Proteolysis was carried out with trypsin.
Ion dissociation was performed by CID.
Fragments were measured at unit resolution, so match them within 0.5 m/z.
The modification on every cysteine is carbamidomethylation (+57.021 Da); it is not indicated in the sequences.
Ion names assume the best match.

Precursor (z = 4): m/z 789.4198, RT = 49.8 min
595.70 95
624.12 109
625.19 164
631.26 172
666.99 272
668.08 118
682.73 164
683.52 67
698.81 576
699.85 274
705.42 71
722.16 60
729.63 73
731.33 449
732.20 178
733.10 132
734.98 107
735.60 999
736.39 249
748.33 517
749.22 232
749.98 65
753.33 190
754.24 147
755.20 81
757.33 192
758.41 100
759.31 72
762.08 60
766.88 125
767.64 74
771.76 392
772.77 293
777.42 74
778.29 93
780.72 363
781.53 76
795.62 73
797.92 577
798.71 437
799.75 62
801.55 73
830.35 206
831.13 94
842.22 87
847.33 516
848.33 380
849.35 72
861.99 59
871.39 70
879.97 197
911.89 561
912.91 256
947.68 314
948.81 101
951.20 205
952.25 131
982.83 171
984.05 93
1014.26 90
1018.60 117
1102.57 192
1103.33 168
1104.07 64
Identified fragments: y13 2+ at 698.81; y15 2+ at 797.92; y16 2+ at 847.33; y17 2+ at 911.89; y18 2+ at 947.68; y20 2+ at 1018.60; y22 3+ at 735.60; b7 at 753.33; b14 2+ at 666.99; b15 2+ at 731.33; b16 2+ at 780.72; b17 2+ at 830.35; b18 2+ at 879.97; b23 3+ or b16-H2O 2+ at 771.76; y22 2+ or b11-NH3 at 1102.57
Suggested sequence: KPEVAVEPTPAAAAEVVVPEAEKPAETPAEK
Assignment confidence: 90%
Mods: none; Chemical formula: C140H228N34O48; Bond coverage: 9 of 30; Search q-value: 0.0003